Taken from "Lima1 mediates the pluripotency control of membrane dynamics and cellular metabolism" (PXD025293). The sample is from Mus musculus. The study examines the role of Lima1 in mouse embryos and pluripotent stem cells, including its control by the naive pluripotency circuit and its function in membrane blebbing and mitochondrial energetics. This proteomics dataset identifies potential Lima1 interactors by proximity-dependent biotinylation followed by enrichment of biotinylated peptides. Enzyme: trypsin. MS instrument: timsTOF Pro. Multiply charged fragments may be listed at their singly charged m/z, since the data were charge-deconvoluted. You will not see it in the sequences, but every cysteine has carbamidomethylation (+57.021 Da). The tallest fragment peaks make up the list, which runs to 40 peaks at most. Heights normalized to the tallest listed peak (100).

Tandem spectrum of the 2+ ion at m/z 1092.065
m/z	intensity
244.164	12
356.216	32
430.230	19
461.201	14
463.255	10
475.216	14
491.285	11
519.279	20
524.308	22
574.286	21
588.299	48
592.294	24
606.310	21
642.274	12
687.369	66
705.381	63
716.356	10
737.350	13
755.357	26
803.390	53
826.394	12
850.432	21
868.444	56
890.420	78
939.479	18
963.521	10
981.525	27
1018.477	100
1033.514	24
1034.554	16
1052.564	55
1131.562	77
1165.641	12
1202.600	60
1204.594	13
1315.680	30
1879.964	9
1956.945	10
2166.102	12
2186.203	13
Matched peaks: 244.164 = y2+ +PK; 430.230 = y4+ +GE; 588.299 = y6+ +AS; 716.356 = y7+ +Q; 803.390 = y8+ +S; 890.420 = y9+ +S; 1018.477 = y10+ +Q; 1131.562 = y11+ +I; 1202.600 = y12+ +A; 1315.680 = y13+ +L; 1956.945 = y18+; 356.216 = b3+ +IIE; 519.279 = b4+ +Y; 606.310 = b5+ +S; 705.381 = b6+ +V; 868.444 = b7+ +Y; 981.525 = b8+ +L; 1052.564 = b9+ +A; 1165.641 = b10+ +I; 687.369 = b6-H2O+; 850.432 = b7-H2O+; 963.521 = b8-H2O+; 1034.554 = b9-H2O+; 491.285 = a4+; 463.255 = int. SVYL
Possible identities: {"IIEYSVYLAIQSSQASGEPK": 0.99}
Mods: none
Formula: C98H155N23O33
Matched intensity: 79%
Bond coverage: 15 of 19
From protein: Host cell factor 1 (Hcfc1, Q61191)
Residues: 1930-1949
Taxon: Mus musculus
Measured neutral mass: 2182.115 Da